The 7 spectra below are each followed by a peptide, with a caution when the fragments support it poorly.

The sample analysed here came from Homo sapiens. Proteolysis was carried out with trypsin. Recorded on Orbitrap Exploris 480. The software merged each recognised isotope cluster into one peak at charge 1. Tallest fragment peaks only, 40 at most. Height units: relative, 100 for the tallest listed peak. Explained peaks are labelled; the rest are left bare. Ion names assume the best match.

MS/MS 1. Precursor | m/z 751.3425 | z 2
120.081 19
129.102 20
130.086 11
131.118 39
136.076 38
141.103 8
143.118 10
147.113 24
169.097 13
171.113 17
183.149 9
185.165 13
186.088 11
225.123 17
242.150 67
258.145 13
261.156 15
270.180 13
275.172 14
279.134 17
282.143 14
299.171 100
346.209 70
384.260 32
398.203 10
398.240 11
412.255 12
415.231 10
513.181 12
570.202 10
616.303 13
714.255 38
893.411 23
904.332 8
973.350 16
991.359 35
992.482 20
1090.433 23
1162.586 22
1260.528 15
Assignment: no peptide assigned

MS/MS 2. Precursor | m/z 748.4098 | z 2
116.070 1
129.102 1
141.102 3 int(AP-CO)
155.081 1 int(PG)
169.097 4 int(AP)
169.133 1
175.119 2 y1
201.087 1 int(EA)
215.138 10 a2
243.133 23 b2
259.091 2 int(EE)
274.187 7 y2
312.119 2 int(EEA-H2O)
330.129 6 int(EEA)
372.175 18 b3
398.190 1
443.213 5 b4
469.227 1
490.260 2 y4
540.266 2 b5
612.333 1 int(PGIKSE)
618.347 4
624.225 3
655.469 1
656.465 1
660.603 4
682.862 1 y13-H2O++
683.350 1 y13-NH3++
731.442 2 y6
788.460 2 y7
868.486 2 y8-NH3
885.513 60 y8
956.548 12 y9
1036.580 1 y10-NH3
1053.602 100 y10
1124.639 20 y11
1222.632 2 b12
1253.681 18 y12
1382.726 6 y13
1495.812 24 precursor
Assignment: IEEAPAPGIKSEVR 99%
Explained intensity: 95%; Bonds covered: 11 of 13; Protein match: Methylcrotonoyl-CoA carboxylase subunit alpha, mitochondrial (MCCC1, Q96RQ3)

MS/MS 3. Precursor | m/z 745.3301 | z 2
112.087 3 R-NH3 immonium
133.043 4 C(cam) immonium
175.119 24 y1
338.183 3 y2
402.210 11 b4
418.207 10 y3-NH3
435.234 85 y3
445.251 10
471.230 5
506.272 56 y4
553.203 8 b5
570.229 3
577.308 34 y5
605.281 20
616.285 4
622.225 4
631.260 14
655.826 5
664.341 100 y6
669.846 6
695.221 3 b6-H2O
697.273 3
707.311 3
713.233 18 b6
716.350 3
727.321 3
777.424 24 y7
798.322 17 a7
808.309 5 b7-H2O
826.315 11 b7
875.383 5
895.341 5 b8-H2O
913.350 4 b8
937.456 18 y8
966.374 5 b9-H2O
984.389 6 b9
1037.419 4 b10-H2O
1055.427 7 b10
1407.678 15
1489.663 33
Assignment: TGSRC(triox)C(cam)ISAAPYR 90%
Explained intensity: 77%; Bonds covered: 9 of 12

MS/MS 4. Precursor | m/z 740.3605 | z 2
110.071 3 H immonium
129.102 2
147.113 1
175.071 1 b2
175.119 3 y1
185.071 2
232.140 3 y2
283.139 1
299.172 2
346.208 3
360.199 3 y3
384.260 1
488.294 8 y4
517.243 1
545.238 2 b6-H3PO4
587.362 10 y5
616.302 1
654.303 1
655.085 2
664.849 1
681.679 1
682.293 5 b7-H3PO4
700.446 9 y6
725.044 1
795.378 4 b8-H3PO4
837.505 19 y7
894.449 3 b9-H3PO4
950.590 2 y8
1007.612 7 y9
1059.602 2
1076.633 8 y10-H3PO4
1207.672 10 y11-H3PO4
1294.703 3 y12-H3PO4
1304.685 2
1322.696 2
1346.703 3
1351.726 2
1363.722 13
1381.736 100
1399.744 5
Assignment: SSMS(ph)GLHLVKQGR 95%
Explained intensity: 40%; Bonds covered: 10 of 12; Protein match: Acetyl-CoA carboxylase 1 (ACACA, Q13085)

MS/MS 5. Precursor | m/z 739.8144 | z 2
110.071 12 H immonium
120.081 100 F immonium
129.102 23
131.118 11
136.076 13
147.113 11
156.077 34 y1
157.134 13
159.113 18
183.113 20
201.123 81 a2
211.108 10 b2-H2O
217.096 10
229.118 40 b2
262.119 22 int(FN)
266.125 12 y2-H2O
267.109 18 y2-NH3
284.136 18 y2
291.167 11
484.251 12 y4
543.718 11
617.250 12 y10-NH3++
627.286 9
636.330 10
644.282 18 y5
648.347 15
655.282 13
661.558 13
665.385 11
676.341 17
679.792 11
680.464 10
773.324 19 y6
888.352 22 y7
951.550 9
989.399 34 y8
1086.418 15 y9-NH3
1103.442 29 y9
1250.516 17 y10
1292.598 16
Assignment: EVFNTDEC(cam)SIQH 99%
Explained intensity: 66%; Bonds covered: 9 of 11; Protein match: Ubiquitin carboxyl-terminal hydrolase 16 (USP16, Q9Y5T5)

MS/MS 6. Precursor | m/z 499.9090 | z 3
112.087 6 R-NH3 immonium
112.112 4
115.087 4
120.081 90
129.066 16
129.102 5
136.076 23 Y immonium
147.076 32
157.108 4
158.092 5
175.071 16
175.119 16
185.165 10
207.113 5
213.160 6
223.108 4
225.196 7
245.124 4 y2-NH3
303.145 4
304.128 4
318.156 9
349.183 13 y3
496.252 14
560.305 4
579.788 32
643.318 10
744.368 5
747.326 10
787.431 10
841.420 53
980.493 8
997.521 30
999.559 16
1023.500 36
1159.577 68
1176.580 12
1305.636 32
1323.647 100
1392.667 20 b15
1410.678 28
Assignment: VSLAGAC(cam)GVGGYGSRS 40% or something unlisted 60%

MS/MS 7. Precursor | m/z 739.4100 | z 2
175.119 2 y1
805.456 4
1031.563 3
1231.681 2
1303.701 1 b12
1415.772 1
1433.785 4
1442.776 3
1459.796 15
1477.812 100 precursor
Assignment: KPYRPGIGGFMVR 50% or NFSVSIREELKR 20% or something unlisted 30%
The evidence is split between these peptides.